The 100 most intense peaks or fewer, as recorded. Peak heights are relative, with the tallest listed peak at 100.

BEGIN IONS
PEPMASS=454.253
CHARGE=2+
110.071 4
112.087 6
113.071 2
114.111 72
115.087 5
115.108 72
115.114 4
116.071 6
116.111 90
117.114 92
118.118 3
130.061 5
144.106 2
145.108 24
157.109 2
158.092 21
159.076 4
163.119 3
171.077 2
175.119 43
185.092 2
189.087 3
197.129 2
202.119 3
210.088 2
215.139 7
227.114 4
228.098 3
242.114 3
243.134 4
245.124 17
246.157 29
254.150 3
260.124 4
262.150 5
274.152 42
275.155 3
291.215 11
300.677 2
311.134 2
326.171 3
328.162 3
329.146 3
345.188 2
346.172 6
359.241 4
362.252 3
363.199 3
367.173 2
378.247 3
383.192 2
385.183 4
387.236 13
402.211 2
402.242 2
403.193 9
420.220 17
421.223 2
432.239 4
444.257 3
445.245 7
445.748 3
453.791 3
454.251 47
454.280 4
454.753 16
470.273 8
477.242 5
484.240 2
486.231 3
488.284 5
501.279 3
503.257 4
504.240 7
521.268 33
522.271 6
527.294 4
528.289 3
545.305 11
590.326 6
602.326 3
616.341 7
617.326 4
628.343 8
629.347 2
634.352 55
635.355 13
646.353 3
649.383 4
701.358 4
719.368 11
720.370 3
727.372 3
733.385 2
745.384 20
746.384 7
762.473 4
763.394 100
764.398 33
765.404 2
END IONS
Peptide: (+144.10)-ELTGTSR - 99%
Matched intensity: 73%; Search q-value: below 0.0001; Protein match: Sperm equatorial segment protein 1 (Spesp1, Q9D5A0); Species: Mus musculus
Fragment ions:
112.087,immonium R-NH3
114.111,reporter ion
115.108,reporter ion
115.114,reporter ion
116.111,reporter ion
117.114,reporter ion
118.118,reporter ion+i
145.108,tag ion
157.109,y1-H2O
158.092,y1-NH3
159.076,internal TG
171.077,internal TS-H2O
175.119,y1
189.087,internal TS
197.129,internal LT-H2O
215.139,internal LT
242.114,internal TGT-H2O
245.124,y2-NH3
246.157,a1
260.124,internal TGT
262.150,y2
274.152,b1
275.155,b1+i
345.188,y3-H2O
346.172,y3-NH3
359.241,a2
363.199,y3
387.236,b2
402.211,y4-H2O
403.193,y4-NH3
420.220,y4
421.223,y4+i
445.245,prec-H2O^2
445.748,prec-H2O^2+i
454.251,prec^2
454.753,prec^2+i
470.273,b3-H2O
488.284,b3
503.257,y5-H2O
504.240,y5-NH3
521.268,y5
522.271,y5+i
527.294,b4-H2O
545.305,b4
616.341,y6-H2O
617.326,y6-NH3
628.343,b5-H2O
629.347,b5-H2O+i
634.352,y6
635.355,y6+i
646.353,b5
733.385,b6

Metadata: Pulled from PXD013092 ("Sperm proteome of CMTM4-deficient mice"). Origin (species): Mus musculus. The sample: material: sperm; itraq mix: Cmtm4 knockout and wild type. The peptides come from proteins digested with trypsin. The experiment used Q Exactive as its mass spectrometer.